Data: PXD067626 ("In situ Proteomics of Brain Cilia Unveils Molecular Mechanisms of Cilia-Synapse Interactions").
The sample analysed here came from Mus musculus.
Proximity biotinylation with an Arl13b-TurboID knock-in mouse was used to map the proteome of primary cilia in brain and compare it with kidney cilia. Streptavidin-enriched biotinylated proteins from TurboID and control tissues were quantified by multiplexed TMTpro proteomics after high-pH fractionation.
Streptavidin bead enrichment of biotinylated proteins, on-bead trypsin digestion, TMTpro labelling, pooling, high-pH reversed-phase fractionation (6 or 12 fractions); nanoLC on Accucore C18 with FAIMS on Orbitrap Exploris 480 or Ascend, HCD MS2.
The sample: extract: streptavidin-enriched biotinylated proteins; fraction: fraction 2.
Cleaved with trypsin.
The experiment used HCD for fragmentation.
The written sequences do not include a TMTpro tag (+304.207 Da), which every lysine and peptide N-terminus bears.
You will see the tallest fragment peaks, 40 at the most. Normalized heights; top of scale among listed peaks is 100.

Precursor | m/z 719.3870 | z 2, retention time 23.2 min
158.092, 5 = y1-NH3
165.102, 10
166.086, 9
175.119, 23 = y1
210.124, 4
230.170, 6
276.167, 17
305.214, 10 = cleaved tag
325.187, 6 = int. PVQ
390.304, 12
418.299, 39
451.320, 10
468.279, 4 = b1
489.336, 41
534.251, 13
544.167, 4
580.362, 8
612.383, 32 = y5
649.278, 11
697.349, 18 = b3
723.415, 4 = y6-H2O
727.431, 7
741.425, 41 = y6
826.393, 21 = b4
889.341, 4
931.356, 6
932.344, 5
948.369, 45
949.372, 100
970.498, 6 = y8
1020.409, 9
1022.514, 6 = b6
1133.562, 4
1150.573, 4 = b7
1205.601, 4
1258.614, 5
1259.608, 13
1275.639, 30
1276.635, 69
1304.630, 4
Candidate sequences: {"YNDEPVQIR": "near certain"}
Intensity explained: 27% | Backbone bonds with an ion: 6 of 8 | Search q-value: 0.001 | Organism: Mus musculus | Precursor neutral mass: 1436.759 Da